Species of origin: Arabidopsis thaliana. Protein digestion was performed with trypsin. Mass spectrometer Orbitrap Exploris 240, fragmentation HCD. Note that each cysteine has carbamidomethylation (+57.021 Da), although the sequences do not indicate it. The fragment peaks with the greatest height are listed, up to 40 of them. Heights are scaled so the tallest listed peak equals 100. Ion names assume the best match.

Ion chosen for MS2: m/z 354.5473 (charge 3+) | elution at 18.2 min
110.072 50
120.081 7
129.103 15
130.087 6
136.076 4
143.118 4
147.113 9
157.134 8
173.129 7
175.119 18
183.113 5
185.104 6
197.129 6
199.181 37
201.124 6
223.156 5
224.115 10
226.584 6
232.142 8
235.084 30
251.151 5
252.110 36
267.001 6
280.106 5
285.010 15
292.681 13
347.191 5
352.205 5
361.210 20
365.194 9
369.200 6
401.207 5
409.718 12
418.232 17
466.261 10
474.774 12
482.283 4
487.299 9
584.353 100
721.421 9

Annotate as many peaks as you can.
175.119 (y1 +R), 487.299 (y4 +NVV), 584.353 (y5 +P), 292.681 (y5++), 361.210 (y6++ +H), 418.232 (y7++ +N), 474.774 (y8++ +I), 409.718 (y7-NH3++), 466.261 (y8-NH3++), 199.181 (a2), 224.115 (internal NH-CO), 252.110 (internal NH), 365.194 (internal INH), 110.072 (H immonium)

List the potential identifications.
LINHPNVVR
Chance of being right: 99%

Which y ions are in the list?
y1, y4, y5, y6, y7 and y8.

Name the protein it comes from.
CBL-interacting serine/threonine-protein kinase 26 (CIPK26, Q84VQ3), residues 67 to 75 (other genes whose proteins hold it: 1).

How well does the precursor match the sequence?
Calculated m/z: 354.5453; error: +5.6 ppm.